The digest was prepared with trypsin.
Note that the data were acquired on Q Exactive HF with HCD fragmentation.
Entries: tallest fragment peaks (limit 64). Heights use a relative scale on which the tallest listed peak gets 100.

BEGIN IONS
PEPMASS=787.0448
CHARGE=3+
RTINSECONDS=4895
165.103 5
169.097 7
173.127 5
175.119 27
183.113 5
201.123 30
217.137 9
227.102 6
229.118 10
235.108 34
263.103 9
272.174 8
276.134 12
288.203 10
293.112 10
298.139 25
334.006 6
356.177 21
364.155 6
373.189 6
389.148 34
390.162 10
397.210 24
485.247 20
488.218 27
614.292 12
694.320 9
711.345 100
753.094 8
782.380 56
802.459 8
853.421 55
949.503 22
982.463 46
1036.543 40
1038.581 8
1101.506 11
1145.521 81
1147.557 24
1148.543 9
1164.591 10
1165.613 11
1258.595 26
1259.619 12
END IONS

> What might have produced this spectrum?
* DLC[+57.0215]VIDAQWLYEAAPEYFR 0.99

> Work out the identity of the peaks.
y5+ = 711.345; y9+ = 1145.521; y6+ = 782.380; y7+ = 853.421; y8+ = 982.463; b3+ = 389.148; a2+ = 201.123; y1+ = 175.119; b4+ = 488.218; y10+ = 1258.595; internal APE = 298.139; y5++ = 356.177; y3+ = 485.247; y4+ = 614.292; b9+ = 1101.506; b2+ = 229.118; internal YE = 293.112; y5-NH3+ = 694.320; internal AP = 169.097; internal LC[+57.0215]V = 373.189; internal PE = 227.102

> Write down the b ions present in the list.
b2, b3, b4 and b9.

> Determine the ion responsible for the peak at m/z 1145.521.
m/z 1145.521 represents y9+, namely the last 9 residues (YEAAPEYFR), charge 1+.